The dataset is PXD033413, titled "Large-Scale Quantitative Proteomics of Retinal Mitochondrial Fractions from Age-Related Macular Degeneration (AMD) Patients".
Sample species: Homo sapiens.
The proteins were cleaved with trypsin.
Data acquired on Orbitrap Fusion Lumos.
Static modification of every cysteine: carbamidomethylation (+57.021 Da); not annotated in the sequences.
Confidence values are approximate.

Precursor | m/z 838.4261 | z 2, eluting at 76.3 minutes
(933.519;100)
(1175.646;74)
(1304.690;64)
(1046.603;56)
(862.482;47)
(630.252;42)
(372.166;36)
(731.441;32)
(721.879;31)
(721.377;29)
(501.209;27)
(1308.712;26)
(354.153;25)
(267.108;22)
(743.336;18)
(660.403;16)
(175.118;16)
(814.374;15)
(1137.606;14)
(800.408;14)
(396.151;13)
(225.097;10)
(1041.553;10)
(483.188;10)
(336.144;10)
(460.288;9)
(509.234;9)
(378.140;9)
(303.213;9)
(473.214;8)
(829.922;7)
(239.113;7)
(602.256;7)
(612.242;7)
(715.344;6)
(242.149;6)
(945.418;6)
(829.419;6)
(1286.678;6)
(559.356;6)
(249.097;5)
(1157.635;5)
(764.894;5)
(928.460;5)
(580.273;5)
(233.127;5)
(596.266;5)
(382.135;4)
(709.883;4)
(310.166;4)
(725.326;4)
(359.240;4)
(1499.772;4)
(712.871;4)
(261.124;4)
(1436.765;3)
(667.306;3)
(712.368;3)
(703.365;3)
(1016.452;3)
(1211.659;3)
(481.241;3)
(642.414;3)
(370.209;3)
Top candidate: FSHEEIAMATVTALR
Assignment confidence: firm
Elemental formula: C73H118N20O23S | Calculated monoisotopic mass: 1674.8399 Da | Matched intensity: 83% | Bond coverage: 13 of 14 | Organism: Homo sapiens | Precursor neutral mass: 1674.838 Da | Order not fixed by the main ion series: A13-L14
Identified fragments: 175.118: y1; 225.097: internal SH; 239.113: internal HE-CO; 249.097: internal HE-H2O; 267.108: internal HE; 354.153: b3-H2O; 359.240: y3; 372.166: b3; 378.140: internal HEE-H2O; 396.151: internal HEE; 460.288: y4; 473.214: b8++; 501.209: b4; 509.234: internal HEEI; 559.356: y5; 602.256: a5; 612.242: b5-H2O; 630.252: b5; 660.403: y6; 712.368: y13-H2O++; 712.871: y13-H2O++ isotope; 715.344: a6; 721.377: y13++; 721.879: y13++ isotope; 725.326: b6-H2O; 731.441: y7; 743.336: b6; 764.894: y14++; 814.374: b7; 829.419: precursor-H2O++; 829.922: precursor-NH3++; 862.482: y8; 933.519: y9; 945.418: b8; 1016.452: b9; 1046.603: y10; 1157.635: y11-H2O; 1175.646: y11; 1286.678: y12-H2O; 1304.690: y12